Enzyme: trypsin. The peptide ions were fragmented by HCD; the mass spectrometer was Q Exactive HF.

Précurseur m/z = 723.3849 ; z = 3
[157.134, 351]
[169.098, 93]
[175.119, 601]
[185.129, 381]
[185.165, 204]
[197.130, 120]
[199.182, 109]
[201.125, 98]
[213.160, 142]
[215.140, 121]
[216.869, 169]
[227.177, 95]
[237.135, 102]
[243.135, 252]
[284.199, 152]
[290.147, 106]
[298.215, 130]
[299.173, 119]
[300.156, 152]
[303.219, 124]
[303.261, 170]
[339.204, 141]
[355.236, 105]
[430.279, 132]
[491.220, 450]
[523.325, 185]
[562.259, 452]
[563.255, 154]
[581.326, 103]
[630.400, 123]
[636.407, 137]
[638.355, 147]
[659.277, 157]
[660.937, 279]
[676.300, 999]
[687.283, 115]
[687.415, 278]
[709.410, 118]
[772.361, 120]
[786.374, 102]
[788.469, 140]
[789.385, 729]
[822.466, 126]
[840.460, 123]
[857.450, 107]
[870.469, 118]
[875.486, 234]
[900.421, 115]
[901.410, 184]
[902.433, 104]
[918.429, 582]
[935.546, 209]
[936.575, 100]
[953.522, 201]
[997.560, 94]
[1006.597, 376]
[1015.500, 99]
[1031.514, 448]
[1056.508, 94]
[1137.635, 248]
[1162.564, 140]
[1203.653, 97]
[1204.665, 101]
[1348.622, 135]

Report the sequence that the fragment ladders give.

The neutral mass of the precursor (m/z 723.3849, 3+) is 2167.133 Da.

Here is the y series, read from the C-terminus and starting from water plus a proton (19.018):
y1 175.119: +156.101 = R
y2 290.147: +115.028 = D
y4 491.220: +201.073 = a mass that would fit N + S
y5 562.259: +71.039 = A
y6 676.300: +114.041 = N
y7 789.385: +113.085 = L/I
y8 918.429: +129.044 = E
y9 1031.514: +113.085 = L/I
y10 1162.564: +131.050 = M
y12 1348.622: +186.058 = a mass that would fit A + D, or E + G
Delta (MH+ - last y): 819.52 = an open gap

Take a proton (1.007) as the start and read the b series from the N-terminus:
b2 185.129: +184.122 = a mass that would fit A + L/I
b3 298.215: +113.086 = L/I
b4 355.236: +57.021 = G
b6 523.325: +168.089 = a mass that would fit A + P
b7 636.407: +113.082 = L/I
b 935.546: +299.139 = an open gap
b 1006.597: +71.051 = A
b 1137.635: +131.038 = M

Between the cleavages of b 636.407 and y 1348.622, by the precursor mass: 184.12 = a mass that would fit A + L/I
Between the cleavages of b 935.546 and y 1348.622, by the precursor mass: 115.02 = D

What the steps support is (184.122 Da)LG(168.089 Da)L(184.12 Da)DAMLELNA(201.073 Da)DR; they leave the rest open. Each L may be isoleucine.

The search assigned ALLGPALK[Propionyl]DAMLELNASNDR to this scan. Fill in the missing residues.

184.122 = AL (calculated 184.121)
168.089 = PA (calculated 168.090)
184.12 = K[Propionyl] (calculated 184.121)
201.073 = SN (calculated 201.075)
Peptide mass: 2167.131 Da (calculated).

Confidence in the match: 90%
Fragment ions: [(175.119, "y1"), (290.147, "y2"), (491.220, "y4"), (562.259, "y5"), (676.300, "y6"), (789.385, "y7"), (918.429, "y8"), (1031.514, "y9"), (1162.564, "y10"), (1348.622, "y12"), (185.129, "b2"), (298.215, "b3"), (355.236, "b4"), (523.325, "b6"), (636.407, "b7"), (935.546, "b9"), (1006.597, "b10"), (1137.635, "b11"), (659.277, "y6-NH3"), (772.361, "y7-NH3"), (900.421, "y8-H2O"), (901.410, "y8-NH3"), (157.134, "a2"), (169.098, "internal PA"), (199.182, "internal LL-CO"), (215.140, "internal LE-CO"), (227.177, "internal LL"), (243.135, "internal LE"), (284.199, "internal LLG"), (299.173, "internal LNA"), (300.156, "internal K[Propionyl]D"), (339.204, "internal LGPA"), (581.326, "internal PALK[Propionyl]D")]